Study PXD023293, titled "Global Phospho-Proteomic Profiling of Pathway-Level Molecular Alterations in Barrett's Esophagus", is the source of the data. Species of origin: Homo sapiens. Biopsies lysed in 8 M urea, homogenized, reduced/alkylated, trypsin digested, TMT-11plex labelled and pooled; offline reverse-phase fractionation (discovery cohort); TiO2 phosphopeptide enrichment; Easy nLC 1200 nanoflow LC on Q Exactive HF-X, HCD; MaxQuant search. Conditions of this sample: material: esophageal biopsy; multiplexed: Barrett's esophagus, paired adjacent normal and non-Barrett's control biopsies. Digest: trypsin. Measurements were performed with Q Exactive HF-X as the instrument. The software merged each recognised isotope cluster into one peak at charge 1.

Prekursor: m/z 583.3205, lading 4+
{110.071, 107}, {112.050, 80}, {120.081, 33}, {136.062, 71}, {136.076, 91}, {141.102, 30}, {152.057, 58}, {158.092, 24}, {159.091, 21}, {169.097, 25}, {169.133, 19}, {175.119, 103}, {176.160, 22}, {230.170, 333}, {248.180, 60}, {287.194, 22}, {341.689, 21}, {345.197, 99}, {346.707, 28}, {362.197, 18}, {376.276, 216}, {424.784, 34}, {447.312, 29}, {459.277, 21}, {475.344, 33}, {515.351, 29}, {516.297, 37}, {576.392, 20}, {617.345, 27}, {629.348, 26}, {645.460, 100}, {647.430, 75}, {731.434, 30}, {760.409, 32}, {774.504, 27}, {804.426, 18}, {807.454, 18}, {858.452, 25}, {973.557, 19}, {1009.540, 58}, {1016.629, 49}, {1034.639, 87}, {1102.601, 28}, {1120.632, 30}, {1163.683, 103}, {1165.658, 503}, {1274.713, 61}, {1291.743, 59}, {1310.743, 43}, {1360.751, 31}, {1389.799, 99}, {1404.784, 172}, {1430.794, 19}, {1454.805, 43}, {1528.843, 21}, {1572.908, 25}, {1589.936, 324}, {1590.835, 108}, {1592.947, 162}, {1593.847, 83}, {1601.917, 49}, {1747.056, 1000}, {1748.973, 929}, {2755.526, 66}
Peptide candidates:
  (tmt)-AASGTTGTYQEWK(tmt)DK(tmt) [0.90]
Mass error: +0.3 ppm
Intensity explained: 19%
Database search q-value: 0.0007
Organism: Homo sapiens
Neutral mass: 2329.253 Da
Stretches of unproven order: A1-S3, T6-T8, K13-D14
Matched peaks: 136.076 = imm Y | 159.091 = imm W | 230.170 = cleaved tag | 376.276 = y1+ | 424.784 = y3++ | 459.277 = b3+ | 516.297 = b4+ | 617.345 = b5+ | 858.452 = b8-H2O+ | 1016.629 = y4-H2O+ | 1034.639 = y4+ | 1163.683 = y5+ | 1274.713 = y6-NH3+ | 1291.743 = y6+ | 1454.805 = y7+